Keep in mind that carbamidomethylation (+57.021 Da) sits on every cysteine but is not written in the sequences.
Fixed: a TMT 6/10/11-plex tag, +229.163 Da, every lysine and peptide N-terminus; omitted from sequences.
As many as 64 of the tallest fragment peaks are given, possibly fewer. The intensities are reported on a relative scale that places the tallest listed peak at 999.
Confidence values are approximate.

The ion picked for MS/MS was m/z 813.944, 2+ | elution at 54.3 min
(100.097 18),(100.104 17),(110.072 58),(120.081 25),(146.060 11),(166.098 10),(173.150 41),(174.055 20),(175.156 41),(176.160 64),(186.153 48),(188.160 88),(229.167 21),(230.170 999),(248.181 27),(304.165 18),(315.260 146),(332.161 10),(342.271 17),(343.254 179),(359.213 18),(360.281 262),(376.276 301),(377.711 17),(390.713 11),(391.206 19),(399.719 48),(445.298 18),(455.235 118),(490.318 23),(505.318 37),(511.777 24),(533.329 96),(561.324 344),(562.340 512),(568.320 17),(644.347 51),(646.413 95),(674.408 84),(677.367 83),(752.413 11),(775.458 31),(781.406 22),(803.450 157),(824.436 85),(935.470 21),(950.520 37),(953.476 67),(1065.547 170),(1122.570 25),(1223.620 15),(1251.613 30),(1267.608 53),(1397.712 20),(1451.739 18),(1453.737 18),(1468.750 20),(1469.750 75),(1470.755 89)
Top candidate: LW[+31.9898]IEFDGEK
Estimated confidence: 90%
Modifications: dioxidation on W2 | Chemical formula: C70[13C]8H117N13[15N]2O22 | Calculated monoisotopic mass: 1625.8707 Da | Intensity explained: 72% | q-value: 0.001 | Protein match: E3 ubiquitin-protein ligase NEDD4 (Nedd4, P46935) | Measured neutral mass: 1625.873 Da
Fragment ions: 120.081 is F immonium, 230.170 is cleaved tag, 304.165 is internal W[+31.9898]I-CO, 315.260 is a1, 332.161 is internal W[+31.9898]I, 343.254 is b1, 376.276 is y1, 505.318 is y2, 533.329 is a2, 561.324 is b2, 562.340 is y3, 646.413 is a3, 674.408 is b3, 677.367 is y4, 775.458 is a4, 803.450 is b4, 824.436 is y5, 935.470 is y6-H2O, 950.520 is b5, 953.476 is y6, 1065.547 is b6, 1122.570 is b7, 1223.620 is a8, 1251.613 is b8, 1267.608 is y8-NH3

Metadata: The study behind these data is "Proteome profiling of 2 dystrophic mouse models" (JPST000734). The sample was sourced from Mus musculus. Conditions of this sample: strain: C57BL/6 background; material: tibialis anterior muscle; health: mixed: healthy and Duchenne muscular dystrophy models; time: 16 weeks of age; multiplexed genotypes: wild type, mdx, mdx52 (3 mice each); fraction: IEF fraction 32. Proteolysis was carried out with trypsin. Precursors were fragmented using HCD; instrument: Q Exactive.